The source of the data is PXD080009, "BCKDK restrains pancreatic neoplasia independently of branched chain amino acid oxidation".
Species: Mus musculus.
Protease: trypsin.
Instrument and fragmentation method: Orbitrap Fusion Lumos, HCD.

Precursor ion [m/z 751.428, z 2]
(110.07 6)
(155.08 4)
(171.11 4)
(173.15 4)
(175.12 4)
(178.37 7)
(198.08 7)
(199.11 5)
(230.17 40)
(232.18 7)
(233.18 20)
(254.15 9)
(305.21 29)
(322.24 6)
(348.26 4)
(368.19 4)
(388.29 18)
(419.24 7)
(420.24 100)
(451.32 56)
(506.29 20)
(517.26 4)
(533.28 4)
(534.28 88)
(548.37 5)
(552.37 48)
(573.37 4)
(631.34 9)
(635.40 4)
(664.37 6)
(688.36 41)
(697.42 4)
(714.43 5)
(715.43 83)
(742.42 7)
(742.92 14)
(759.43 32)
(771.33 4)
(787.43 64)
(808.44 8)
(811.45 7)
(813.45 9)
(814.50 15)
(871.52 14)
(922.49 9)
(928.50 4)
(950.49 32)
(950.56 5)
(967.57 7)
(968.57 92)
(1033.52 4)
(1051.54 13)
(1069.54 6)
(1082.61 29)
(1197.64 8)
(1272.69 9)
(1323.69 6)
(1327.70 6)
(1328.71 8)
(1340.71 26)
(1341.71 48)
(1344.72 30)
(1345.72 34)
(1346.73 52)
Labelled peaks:
m/z 451.32: y1
m/z 552.37: y2
m/z 715.43: y3
m/z 814.50: y4
m/z 871.52: y5
m/z 968.57: y6
m/z 1082.61: y7
m/z 420.24: b1
m/z 534.28: b2
m/z 631.34: b3
m/z 688.36: b4
m/z 787.43: b5
m/z 950.49: b6
m/z 1051.54: b7
m/z 697.42: y3-H2O
m/z 950.56: y6-H2O
m/z 517.26: b2-NH3
m/z 1033.52: b7-H2O
m/z 506.29: a2
m/z 759.43: a5
m/z 742.42: prec-H2O++
m/z 742.92: prec-NH3++
m/z 155.08: int PG
m/z 254.15: int PGV
m/z 368.19: int NPGV
m/z 305.21: tag ion
Peptide candidates:
#1 (+304.21)-DNPGVYTK(+304.21), probability 0.99
Formula: C55[13C]14H110N12[15N]4O20; Calculated monoisotopic mass: 1500.8433 Da; Intensity explained: 65%; Bonds covered: 7 of 7; Residues whose order the peaks leave open: none